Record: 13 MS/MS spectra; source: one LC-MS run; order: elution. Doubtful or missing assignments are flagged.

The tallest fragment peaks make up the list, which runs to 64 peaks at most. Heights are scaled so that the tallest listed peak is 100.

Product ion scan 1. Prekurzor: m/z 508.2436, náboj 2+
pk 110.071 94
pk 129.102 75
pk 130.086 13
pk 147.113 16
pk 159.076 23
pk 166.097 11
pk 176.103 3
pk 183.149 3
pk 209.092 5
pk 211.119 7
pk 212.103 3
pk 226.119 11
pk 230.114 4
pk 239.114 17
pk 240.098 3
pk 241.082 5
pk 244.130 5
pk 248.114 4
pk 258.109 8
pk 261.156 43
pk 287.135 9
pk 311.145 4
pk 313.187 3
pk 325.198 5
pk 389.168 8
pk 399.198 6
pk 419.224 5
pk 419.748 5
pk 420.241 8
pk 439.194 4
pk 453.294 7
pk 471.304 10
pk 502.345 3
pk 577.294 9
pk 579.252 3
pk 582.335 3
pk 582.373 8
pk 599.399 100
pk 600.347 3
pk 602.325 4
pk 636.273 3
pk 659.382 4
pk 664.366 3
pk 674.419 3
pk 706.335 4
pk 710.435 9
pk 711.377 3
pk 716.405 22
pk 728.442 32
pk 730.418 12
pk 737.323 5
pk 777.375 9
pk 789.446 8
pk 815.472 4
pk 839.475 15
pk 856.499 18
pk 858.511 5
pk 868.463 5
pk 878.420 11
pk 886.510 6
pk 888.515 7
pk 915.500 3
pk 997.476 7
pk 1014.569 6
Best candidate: HTAEGTGTNK
Confidence in the match: 99%
Close rivals: none found
Protein match: Double-stranded RNA-binding protein Staufen homolog 1 (STAU1, O95793)
Taxon: Homo sapiens
Annotated peaks: y1 at 147.113, y2 at 261.156, y4 at 419.224, y6 at 577.294, y7 at 706.335, y8 at 777.375, y9 at 878.420, b2 at 239.114, b4 at 439.194, y1-H2O at 129.102, y1-NH3 at 130.086, y2-NH3 at 244.130, b6-H2O at 579.252, b7-H2O at 636.273, b8-H2O at 737.323, a2 at 211.119, internal AEG-H2O at 240.098, internal AEG at 258.109, immonium H at 110.071
Looks chimeric with: SAQEPARKK, 2+, precursor 507.79. Ions: b2 at 159.076, b3 at 287.135, y4 at 502.345, y5 at 599.399, y6 at 728.442, y7 at 856.499, b8 at 868.463

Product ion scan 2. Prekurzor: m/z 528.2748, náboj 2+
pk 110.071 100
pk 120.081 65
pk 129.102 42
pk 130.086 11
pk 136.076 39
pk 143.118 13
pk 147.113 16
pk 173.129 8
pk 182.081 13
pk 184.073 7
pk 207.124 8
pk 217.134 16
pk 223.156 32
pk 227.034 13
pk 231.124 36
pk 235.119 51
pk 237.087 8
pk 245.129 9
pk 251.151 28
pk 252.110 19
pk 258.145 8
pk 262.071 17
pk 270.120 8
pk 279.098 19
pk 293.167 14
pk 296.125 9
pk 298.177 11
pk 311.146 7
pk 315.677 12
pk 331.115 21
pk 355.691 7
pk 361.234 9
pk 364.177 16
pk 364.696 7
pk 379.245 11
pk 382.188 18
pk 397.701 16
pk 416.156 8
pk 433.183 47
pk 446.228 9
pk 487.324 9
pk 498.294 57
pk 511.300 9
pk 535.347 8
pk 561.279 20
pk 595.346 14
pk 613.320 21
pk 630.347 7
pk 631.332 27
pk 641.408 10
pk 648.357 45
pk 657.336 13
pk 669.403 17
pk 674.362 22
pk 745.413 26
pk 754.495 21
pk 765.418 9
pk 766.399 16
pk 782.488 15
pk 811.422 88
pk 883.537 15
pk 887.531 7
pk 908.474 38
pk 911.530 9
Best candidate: FPHIKHNY
Confidence in the match: 99%
Close rivals: none found
Protein match: X-ray repair cross-complementing protein 5 (XRCC5, P13010)
Taxon: Homo sapiens
Annotated peaks: y1 at 182.081, y2 at 296.125, y3 at 433.183, y4 at 561.279, y5 at 674.362, y6 at 811.422, y7 at 908.474, b2 at 245.129, b3 at 382.188, y2-NH3 at 279.098, y3-NH3 at 416.156, y5-NH3 at 657.336, y6-NH3(2+) at 397.701, y7-NH3(2+) at 446.228, b3-H2O at 364.177, a2 at 217.134, internal PH-CO at 207.124, internal HI-CO at 223.156, internal PH at 235.119, internal HI at 251.151, internal HN at 252.110, internal HIK at 379.245, immonium H at 110.071, immonium F at 120.081, immonium Y at 136.076

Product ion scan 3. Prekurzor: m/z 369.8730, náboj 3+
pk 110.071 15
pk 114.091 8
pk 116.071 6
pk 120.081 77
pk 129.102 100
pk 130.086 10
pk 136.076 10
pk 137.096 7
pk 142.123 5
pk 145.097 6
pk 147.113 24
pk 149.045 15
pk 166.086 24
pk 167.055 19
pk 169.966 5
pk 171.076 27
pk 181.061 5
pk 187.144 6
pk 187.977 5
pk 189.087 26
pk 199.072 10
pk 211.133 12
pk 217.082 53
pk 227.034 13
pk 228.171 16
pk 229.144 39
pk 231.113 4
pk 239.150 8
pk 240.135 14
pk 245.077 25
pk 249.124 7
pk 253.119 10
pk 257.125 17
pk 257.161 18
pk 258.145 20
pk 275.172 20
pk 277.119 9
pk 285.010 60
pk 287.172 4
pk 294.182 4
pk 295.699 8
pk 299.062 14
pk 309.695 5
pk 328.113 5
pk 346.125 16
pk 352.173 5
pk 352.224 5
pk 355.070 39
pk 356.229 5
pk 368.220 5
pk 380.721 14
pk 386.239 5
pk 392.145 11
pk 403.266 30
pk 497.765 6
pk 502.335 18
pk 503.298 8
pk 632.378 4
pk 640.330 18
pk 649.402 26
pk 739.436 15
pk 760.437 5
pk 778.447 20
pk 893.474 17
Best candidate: ITDEFVKQK
Confidence in the match: 99%
Close rivals: none found
Annotated peaks: y1 at 147.113, y2 at 275.172, y3 at 403.266, y4 at 502.335, y5 at 649.402, y6 at 778.447, y7 at 893.474, y8(2+) at 497.765, y1-H2O at 129.102, y1-NH3 at 130.086, y2-H2O at 257.161, y2-NH3 at 258.145, y3-NH3 at 386.239, y5-NH3 at 632.378, y6-H2O at 760.437, y6-H2O(2+) at 380.721, a2 at 187.144, internal TDE-H2O at 328.113, internal TDE at 346.125, internal VKQ at 356.229, internal DEF at 392.145, internal FVKQ at 503.298, immonium F at 120.081

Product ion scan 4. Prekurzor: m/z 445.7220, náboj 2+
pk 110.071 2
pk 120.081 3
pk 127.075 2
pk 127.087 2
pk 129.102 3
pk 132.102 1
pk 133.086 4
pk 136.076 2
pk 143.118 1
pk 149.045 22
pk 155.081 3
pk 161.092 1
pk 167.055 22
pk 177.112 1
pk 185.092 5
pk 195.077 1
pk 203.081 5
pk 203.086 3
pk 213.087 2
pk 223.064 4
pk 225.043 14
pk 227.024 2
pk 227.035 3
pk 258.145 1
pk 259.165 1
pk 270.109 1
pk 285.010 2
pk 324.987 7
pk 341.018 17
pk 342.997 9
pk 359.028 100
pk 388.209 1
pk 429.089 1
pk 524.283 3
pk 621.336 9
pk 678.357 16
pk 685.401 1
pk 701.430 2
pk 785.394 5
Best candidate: DPGPTRTF
Confidence in the match: 90%
Close rivals: none found
Protein match: TM2 domain-containing protein 3 (TM2D3, Q9BRN9)
Taxon: Homo sapiens
Annotated peaks: y4 at 524.283, y5 at 621.336, y6 at 678.357, y7(2+) at 388.209, b2 at 213.087, b3 at 270.109, b2-H2O at 195.077, a2 at 185.092, immonium F at 120.081

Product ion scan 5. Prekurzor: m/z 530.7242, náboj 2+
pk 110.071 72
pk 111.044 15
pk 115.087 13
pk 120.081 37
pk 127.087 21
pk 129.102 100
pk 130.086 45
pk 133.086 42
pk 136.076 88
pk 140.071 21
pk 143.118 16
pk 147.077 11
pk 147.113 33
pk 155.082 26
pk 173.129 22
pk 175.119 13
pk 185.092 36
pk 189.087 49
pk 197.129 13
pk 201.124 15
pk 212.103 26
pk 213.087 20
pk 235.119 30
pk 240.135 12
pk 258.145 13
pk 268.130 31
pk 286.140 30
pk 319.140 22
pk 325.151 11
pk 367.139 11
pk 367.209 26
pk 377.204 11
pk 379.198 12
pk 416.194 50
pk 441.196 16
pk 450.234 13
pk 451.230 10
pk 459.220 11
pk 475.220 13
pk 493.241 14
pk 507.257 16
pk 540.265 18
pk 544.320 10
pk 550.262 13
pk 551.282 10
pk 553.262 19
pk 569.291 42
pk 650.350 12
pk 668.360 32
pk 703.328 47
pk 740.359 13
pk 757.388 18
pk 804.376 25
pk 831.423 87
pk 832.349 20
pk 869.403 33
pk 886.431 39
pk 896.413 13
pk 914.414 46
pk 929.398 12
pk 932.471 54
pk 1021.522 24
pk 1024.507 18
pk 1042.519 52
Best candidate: MPDEATPHY
Confidence in the match: 95%
Close rivals: none found
Protein match: Alpha-mannosidase 2 (MAN2A1, Q16706)
Taxon: Homo sapiens
Annotated peaks: y2 at 319.140, y3 at 416.194, y7 at 832.349, y8 at 929.398, immonium H at 110.071, immonium Y at 136.076

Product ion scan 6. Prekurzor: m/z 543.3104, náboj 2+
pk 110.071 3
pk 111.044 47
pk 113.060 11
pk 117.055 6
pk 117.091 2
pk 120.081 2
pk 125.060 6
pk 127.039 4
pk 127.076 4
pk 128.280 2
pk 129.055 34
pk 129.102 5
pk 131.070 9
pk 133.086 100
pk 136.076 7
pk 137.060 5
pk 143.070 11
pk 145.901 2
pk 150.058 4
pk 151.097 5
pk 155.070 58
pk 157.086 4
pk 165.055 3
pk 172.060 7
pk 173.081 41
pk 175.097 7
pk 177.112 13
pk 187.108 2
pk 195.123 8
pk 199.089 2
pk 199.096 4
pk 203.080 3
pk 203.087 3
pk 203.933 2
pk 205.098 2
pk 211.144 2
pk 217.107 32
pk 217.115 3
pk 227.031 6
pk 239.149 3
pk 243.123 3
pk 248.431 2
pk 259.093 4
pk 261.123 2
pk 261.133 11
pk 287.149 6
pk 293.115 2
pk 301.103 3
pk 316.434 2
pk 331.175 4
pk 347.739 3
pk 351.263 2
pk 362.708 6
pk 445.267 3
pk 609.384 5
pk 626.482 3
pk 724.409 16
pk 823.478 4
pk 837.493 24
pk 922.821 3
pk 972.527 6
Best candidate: IPRKNLDVM
Confidence in the match: 65%
Close rivals: IPRKNDLVM [25%]
Annotated peaks under the best match: y1 at 150.058, y8 at 972.527, b2 at 211.144, b5 at 609.384, b7 at 837.493

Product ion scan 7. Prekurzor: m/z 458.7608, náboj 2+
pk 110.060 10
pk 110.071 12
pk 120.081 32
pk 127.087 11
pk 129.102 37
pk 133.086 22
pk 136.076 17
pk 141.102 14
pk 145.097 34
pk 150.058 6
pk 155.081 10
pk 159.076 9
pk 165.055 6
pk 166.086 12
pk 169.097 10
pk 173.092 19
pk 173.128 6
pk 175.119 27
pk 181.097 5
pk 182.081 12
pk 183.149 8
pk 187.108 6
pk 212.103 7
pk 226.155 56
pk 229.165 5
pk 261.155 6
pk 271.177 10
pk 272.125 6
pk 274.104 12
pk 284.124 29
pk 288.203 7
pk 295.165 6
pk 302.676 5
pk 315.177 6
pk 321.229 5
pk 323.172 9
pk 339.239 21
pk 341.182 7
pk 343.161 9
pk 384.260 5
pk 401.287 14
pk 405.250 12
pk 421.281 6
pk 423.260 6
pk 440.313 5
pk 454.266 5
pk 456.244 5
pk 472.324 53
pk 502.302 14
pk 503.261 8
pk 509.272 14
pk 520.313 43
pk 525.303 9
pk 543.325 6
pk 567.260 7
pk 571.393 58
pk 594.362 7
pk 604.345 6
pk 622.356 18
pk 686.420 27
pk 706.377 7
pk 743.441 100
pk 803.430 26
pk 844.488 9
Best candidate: IPADPKLY
Confidence in the match: 99%
Close rivals: none found
Protein match: Dedicator of cytokinesis protein 8 (DOCK8, Q8NF50)
Taxon: Homo sapiens
Annotated peaks: y1 at 182.081, y2 at 295.165, y3 at 423.260, y4 at 520.313, y6 at 706.377, y7 at 803.430, b6 at 622.356, y3-H2O at 405.250, y4-H2O at 502.302, b6-H2O at 604.345, b6-H2O(2+) at 302.676, a2 at 183.149, a6 at 594.362, immonium Y at 136.076
Looks chimeric with: ATGDVALLR, 2+, precursor 458.27. Ions: b2 at 173.092, y1 at 175.119, y2 at 288.203, y3 at 401.287, y4 at 472.324, y5 at 571.393, y6 at 686.420, y7 at 743.441, y8 at 844.488

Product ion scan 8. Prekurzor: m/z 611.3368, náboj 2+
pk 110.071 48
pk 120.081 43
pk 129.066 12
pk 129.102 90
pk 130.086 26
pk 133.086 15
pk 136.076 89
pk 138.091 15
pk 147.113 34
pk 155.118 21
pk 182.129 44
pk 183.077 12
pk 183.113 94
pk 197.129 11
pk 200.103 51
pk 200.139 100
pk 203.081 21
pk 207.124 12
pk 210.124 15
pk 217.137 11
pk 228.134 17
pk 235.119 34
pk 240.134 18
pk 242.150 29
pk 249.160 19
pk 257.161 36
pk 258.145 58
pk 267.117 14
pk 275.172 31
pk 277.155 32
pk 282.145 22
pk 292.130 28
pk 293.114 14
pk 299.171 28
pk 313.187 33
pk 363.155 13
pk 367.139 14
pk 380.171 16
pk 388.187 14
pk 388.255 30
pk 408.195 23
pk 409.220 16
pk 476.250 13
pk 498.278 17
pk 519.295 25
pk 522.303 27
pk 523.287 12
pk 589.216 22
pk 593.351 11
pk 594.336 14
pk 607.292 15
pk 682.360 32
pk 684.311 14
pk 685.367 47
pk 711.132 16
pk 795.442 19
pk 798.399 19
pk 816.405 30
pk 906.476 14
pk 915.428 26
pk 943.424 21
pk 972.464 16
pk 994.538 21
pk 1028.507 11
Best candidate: QVAQLYMIQK
Confidence in the match: 99%
Close rivals: none found
Protein match: Membrane-associated phosphatidylinositol transfer protein 1 (PITPNM1, O00562)
Taxon: Homo sapiens
Annotated peaks: y1 at 147.113, y2 at 275.172, y3 at 388.255, y4 at 519.295, y5 at 682.360, y6 at 795.442, y8 at 994.538, b2 at 228.134, b3 at 299.171, y1-H2O at 129.102, y1-NH3 at 130.086, y2-H2O at 257.161, y2-NH3 at 258.145, y7-NH3 at 906.476, b2-H2O at 210.124, b3-NH3 at 282.145, b4-H2O at 409.220, b5-H2O at 522.303, b5-NH3 at 523.287, b6-H2O at 685.367, b7-H2O at 816.405, a2 at 200.139, internal AQL at 313.187, internal LYM at 408.195, internal AQLY at 476.250, immonium Y at 136.076

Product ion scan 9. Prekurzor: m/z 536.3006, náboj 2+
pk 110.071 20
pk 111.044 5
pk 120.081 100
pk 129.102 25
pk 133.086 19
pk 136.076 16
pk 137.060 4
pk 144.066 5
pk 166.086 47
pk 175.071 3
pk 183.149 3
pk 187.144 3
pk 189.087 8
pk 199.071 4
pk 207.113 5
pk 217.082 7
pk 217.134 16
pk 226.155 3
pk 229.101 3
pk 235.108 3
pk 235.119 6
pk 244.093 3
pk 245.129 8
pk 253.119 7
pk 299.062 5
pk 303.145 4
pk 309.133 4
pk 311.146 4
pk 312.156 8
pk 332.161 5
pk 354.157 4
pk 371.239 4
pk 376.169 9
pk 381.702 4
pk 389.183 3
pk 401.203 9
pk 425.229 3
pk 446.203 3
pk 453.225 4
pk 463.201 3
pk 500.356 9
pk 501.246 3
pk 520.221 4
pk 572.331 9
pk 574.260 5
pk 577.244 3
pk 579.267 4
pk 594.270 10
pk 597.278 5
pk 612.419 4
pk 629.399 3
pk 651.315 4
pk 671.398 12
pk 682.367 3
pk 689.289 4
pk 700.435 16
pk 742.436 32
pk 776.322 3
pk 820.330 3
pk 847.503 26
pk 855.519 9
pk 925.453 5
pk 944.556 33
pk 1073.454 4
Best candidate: DTLAVIRHF
Confidence in the match: 99%
Close rivals: none found
Protein match: Membrane-associated guanylate kinase, WW and PDZ domain-containing protein 3 (MAGI3, Q5TCQ9)
Taxon: Homo sapiens
Annotated peaks: y1 at 166.086, y2 at 303.145, y4 at 572.331, y5 at 671.398, y6 at 742.436, y7 at 855.519, b2 at 217.082, b4 at 401.203, b2-H2O at 199.071, b3-H2O at 312.156, a2 at 189.087, immonium H at 110.071, immonium F at 120.081

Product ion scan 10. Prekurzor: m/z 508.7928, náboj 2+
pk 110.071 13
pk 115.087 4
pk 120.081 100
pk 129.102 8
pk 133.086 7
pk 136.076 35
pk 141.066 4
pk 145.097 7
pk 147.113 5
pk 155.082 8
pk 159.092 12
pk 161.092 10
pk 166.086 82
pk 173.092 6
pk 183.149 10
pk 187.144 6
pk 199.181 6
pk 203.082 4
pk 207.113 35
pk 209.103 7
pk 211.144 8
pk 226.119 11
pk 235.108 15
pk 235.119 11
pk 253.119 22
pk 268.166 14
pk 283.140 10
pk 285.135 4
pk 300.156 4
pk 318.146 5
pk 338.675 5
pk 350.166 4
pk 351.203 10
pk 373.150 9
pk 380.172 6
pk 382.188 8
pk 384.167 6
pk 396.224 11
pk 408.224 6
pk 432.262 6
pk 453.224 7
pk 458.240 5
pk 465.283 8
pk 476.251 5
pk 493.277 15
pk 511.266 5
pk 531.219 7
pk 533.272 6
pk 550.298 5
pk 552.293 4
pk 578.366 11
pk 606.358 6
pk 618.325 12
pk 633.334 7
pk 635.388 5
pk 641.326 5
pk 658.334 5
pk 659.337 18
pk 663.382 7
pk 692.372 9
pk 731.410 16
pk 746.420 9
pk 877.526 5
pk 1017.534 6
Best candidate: ATIIGEWVK
Confidence in the match: 90%
Close rivals: none found
Protein match: Dipeptidyl peptidase 2 (DPP7, Q9UHL4)
Taxon: Homo sapiens
Annotated peaks: y1 at 147.113, y3 at 432.262, y5 at 618.325, y6 at 731.410, b2 at 173.092, y1-H2O at 129.102, b2-H2O at 155.082, b3-H2O at 268.166, a2 at 145.097, immonium W at 159.092

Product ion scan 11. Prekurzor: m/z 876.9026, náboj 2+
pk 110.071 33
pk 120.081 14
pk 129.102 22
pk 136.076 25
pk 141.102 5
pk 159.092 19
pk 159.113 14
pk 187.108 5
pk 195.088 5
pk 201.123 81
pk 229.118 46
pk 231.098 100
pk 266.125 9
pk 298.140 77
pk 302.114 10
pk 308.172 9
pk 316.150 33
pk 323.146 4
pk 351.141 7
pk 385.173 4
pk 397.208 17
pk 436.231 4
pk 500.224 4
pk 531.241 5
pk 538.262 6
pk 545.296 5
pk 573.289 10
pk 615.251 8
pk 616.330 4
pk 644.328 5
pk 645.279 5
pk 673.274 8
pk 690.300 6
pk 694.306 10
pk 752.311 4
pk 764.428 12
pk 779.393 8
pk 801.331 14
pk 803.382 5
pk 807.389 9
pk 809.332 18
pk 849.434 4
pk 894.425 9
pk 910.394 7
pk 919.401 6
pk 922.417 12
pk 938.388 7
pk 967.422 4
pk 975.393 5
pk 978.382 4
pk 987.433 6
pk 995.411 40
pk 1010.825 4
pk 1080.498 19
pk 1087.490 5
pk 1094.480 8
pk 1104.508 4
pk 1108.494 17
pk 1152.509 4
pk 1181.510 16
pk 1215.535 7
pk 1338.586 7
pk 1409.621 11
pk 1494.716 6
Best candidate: DLSVWDYAHQHGIPD
Confidence in the match: 99%
Close rivals: none found
Protein match: Cathepsin Z (CTSZ, Q9UBR2)
Taxon: Homo sapiens
Annotated peaks: y2 at 231.098, y5 at 538.262, y7 at 803.382, y10 at 1152.509, y11 at 1338.586, b2 at 229.118, b3 at 316.150, b9 at 1087.490, b10 at 1215.535, b12 at 1409.621, b3-H2O at 298.140, b4-H2O at 397.208, a2 at 201.123, internal SV-CO at 159.113, internal SV at 187.108, internal HG at 195.088, internal HQ at 266.125, internal WD at 302.114, internal HGI at 308.172, internal QHG at 323.146, internal QHGI at 436.231, internal YAHQ at 500.224, immonium H at 110.071, immonium Y at 136.076, immonium W at 159.092

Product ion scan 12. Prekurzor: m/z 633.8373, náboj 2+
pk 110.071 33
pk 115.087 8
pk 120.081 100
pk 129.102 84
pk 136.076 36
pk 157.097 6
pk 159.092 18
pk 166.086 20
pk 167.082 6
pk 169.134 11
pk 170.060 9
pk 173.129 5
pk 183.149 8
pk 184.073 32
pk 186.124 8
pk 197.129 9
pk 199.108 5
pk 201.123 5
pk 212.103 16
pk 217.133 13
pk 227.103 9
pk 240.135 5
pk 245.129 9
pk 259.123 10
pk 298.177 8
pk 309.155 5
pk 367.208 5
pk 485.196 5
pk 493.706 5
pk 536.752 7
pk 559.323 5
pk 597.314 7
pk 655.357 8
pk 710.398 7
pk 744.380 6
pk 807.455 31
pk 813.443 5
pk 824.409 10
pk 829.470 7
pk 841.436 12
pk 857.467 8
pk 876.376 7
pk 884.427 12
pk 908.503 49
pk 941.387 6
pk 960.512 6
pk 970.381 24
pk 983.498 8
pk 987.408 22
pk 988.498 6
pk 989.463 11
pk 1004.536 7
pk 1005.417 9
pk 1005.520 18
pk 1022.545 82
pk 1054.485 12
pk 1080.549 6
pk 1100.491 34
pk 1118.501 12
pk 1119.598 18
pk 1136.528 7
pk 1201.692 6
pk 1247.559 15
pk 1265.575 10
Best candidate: FPNTGARIMLF
Confidence in the match: 99%
Close rivals: none found
Protein match: Protein transport protein Sec23B (SEC23B, Q15437)
Taxon: Homo sapiens
Annotated peaks: y1 at 166.086, y7 at 807.455, y8 at 908.503, y9 at 1022.545, y10 at 1119.598, b2 at 245.129, b7 at 744.380, b8 at 857.467, b9 at 988.498, y6-NH3(2+) at 367.208, y9-H2O at 1004.536, y9-NH3 at 1005.520, a2 at 217.133, a8 at 829.470, a9 at 960.512, internal PNTGAR at 597.314, immonium F at 120.081

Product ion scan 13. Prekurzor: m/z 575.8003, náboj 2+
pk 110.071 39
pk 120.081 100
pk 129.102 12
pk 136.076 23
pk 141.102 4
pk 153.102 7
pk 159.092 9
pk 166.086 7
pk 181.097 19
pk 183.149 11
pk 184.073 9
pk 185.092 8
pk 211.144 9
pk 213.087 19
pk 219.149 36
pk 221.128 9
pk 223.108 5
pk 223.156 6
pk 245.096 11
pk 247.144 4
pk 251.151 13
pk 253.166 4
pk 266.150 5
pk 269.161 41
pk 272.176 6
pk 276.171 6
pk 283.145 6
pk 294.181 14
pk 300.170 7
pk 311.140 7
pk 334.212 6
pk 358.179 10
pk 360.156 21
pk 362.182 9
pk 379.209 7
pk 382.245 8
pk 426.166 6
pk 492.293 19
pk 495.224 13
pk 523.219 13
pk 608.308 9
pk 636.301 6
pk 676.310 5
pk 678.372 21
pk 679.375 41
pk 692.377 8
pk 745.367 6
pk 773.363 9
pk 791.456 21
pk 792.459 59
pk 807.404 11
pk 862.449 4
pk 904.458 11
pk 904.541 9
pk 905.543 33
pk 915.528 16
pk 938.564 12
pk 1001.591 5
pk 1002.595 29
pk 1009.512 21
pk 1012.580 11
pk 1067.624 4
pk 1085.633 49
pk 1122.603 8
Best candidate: VFPDFYLHL
Confidence in the match: 99%
Close rivals: none found
Protein match: Beta-hexosaminidase subunit alpha (HEXA, P06865)
Taxon: Homo sapiens
Annotated peaks: y2 at 269.161, y3 at 382.245, y5 at 692.377, y6 at 807.404, y7 at 904.458, b2 at 247.144, y2-H2O at 251.151, a2 at 219.149, internal FPD at 360.156, internal DFY at 426.166, internal PDFY at 523.219, internal PDFYL at 636.301, internal PDFYLH at 773.363, immonium H at 110.071, immonium F at 120.081, immonium Y at 136.076
Looks chimeric with: M[Oxidation]PLLWLRGF, 2+, precursor 574.82. Ions: y1 at 166.086, y2 at 223.108, b2 at 245.096, b3 at 358.179, y3 at 379.209, y4 at 492.293, y5 at 678.372, y6 at 791.456, y7 at 904.541, y8 at 1001.591

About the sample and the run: The sample analysed here came from Homo sapiens. The sample: material: lung tumor tissue; clinical group: non-small cell lung carcinoma; extract: MHC class I immunoprecipitation (W6/32), eluted peptides. Peptides analyzed as is, no protease digest. Mass spectrometer: orbitrap.